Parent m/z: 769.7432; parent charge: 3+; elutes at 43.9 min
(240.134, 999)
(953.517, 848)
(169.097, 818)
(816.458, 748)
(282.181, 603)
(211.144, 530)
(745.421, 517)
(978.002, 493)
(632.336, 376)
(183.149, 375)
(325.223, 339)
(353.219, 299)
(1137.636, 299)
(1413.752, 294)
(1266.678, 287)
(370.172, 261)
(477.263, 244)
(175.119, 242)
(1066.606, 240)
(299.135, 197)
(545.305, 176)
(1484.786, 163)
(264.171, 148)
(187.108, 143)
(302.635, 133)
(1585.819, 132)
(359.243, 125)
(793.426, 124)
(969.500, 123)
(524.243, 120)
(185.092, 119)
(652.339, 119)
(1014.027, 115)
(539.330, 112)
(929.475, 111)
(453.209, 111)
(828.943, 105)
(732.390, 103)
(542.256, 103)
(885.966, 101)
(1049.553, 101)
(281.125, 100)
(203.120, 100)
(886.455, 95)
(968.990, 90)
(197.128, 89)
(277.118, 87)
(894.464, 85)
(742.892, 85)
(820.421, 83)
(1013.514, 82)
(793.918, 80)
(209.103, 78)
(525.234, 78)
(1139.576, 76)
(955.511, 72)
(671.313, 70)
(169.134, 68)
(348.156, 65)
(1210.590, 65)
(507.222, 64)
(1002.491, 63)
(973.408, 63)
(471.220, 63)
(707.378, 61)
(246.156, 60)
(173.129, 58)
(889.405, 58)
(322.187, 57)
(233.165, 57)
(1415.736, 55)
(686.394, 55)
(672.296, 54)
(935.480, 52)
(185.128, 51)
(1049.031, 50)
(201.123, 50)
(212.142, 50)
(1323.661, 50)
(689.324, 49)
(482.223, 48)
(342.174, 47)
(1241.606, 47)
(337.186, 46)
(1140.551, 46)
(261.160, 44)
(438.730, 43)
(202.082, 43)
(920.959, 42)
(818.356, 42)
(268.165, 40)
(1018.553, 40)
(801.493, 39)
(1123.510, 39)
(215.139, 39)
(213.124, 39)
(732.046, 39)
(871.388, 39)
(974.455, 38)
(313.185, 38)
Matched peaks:
169.097 → int PA
173.129 → int LS-CO
175.119 → y1
183.149 → a2
185.092 → int PS
185.128 → int AL
201.123 → int LS
202.082 → int SN
209.103 → int HA
211.144 → b2
240.134 → int PAA
246.156 → y2
264.171 → b3-H2O
277.118 → int FE
281.125 → int PSN-H2O
282.181 → b3
299.135 → int PSN
322.187 → int ALH
325.223 → a4
337.186 → int PAAP
348.156 → int AFE
353.219 → b4
359.243 → y3
370.172 → int APSN
471.220 → int PSNAT
477.263 → y9 2+
542.256 → int PSNATA
545.305 → y5
632.336 → y6
707.378 → y13 2+
732.046 → y22 3+
742.892 → y14 2+
745.421 → y7
793.426 → y15 2+
816.458 → y8
820.421 → y16-NH3 2+
828.943 → y16 2+
885.966 → y17 2+
894.464 → b10
920.959 → y18-NH3 2+
929.475 → y18 2+
953.517 → y9
968.990 → y19-H2O 2+
969.500 → y19-NH3 2+
978.002 → y19 2+
1013.514 → y20 2+
1049.031 → y21 2+
1066.606 → y10
1137.636 → y11
1241.606 → b13
1266.678 → y12
1413.752 → y13
1484.786 → y14
1585.819 → y15
Interpretation: LPAAPSNATAFEALHALSGELAR
Estimated confidence: 0.99
Mods: none
Calculated mass: 2306.2019 Da
Error: +2.5 ppm
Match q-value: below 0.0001
Precursor neutral mass: 2306.208 Da
Order not fixed by the main ion series: G19-E20

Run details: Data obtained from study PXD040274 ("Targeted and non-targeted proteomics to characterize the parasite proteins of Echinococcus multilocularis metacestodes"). The sample was obtained from Echinococcus multilocularis. Sample conditions: material: metacestode vesicle tissue; method: nanoLC C18, Q Exactive, data-dependent label-free. The peptides come from proteins digested with trypsin. The technique used to fragment the peptides was HCD.